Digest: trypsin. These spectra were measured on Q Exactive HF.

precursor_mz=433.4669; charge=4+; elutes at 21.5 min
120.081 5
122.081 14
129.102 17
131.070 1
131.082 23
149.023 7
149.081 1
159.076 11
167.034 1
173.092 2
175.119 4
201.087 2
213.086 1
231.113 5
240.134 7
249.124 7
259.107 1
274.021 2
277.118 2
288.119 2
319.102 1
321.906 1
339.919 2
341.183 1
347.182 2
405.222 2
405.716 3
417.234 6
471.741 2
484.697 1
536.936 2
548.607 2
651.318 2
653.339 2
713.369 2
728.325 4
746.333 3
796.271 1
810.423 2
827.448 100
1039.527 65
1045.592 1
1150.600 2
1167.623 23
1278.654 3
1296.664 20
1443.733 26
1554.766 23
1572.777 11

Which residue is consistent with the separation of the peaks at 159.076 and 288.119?
Spacing 129.043 -> glutamate (E), residue mass 129.043.

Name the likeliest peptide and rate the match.
1. SAEFEKPDPTRNPSR (confidence 99%)

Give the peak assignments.
175.119 [y1], 827.448 [y7], 471.741 [y8++], 1039.527 [y9], 347.182 [y9+++], 1167.623 [y10], 1296.664 [y11], 1443.733 [y12], 1572.777 [y13], 548.607 [y14+++], 159.076 [b2], 288.119 [b3], 713.369 [y6-NH3], 810.423 [y7-NH3], 405.222 [y7-H2O++], 405.716 [y7-NH3++], 1150.600 [y10-NH3], 1278.654 [y11-H2O], 1554.766 [y13-H2O], 131.082 [a2], 173.092 [internal AE-CO], 201.087 [internal AE], 213.086 [internal PD], 249.124 [internal EF-CO], 259.107 [internal EF-H2O], 277.118 [internal EF], 341.183 [internal KPD], 653.339 [internal PTRNPS], 120.081 [Imm-F]